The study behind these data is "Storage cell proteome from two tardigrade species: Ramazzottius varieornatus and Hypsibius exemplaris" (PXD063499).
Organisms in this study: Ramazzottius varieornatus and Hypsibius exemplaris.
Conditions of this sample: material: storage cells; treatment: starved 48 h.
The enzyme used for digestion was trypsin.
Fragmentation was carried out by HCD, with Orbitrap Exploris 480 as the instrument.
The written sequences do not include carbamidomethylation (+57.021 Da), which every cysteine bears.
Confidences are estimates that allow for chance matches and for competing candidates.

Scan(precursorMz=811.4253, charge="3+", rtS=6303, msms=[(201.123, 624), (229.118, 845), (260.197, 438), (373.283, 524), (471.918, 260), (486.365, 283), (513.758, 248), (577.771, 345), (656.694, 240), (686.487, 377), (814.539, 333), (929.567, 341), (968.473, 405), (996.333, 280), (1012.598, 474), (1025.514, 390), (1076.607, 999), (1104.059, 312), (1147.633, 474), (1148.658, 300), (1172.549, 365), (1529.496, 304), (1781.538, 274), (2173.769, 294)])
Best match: VETAPHSFVGM(ox)LAM(ox)DQSLLLLK
Estimated probability: 0.99
Precursor mass error: +2.0 ppm | Matched intensity: 74% | Backbone bonds with an ion: 12 of 21 | Organism: Ramazzottius varieornatus | Stretches of unproven order: V1-E2, T3-V9, S17-L18, L21-K22
Annotated peaks: 260.20: y2, 373.28: y3, 486.37: y4, 686.49: y6, 814.54: y7, 929.57: y8, 1076.61: y9, 1147.63: y10, 229.12: b2, 968.47: b9, 1025.51: b10, 1172.55: b11, 1012.60: y9-CH4SO, 577.77: b11-H2O(2+), 201.12: a2